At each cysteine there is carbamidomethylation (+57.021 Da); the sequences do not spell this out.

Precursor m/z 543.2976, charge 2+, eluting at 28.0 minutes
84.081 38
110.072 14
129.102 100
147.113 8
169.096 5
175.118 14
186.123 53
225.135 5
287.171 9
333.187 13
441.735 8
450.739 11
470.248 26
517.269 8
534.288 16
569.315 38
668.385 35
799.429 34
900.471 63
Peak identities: 175.118 (y1+ +R), 333.187 (y3+ +GT), 470.248 (y4+ +H), 569.315 (y5+ +V), 668.385 (y6+ +V), 799.429 (y7+ +M), 900.471 (y8+ +T), 450.739 (y8++), 186.123 (b2+ +GK), 287.171 (b3+ +T), 441.735 (y8-H2O++), 169.096 (b2-NH3+), 534.288 (precursor-H2O++), 84.081 (imm. K-NH3), 110.072 (imm. H)
Assignment: GKTMVVHGTR - 99%
Modified residues: none | Formula: C45H80N16O13S | Calculated monoisotopic mass: 1084.5811 Da | Mass error: -0.5 ppm | Explained intensity: 76% | Backbone bonds with an ion: 7 of 9 | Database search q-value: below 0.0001 | Protein match: DNA-binding transcriptional dual regulator (crp, Q88QR4) | Protein's organism: Pseudomonas putida | Measured neutral mass: 1084.581 Da

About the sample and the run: The sample under study is from Pseudomonas putida KT2440. Recorded for this sample: strain: PaW85 (KT2440 isogenic); material: whole cells; genotype: rluA deletion; medium: M9 glucose + casamino acids; time: mid-log phase. Digestion was done with trypsin. Spectrometer: LTQ Orbitrap XL.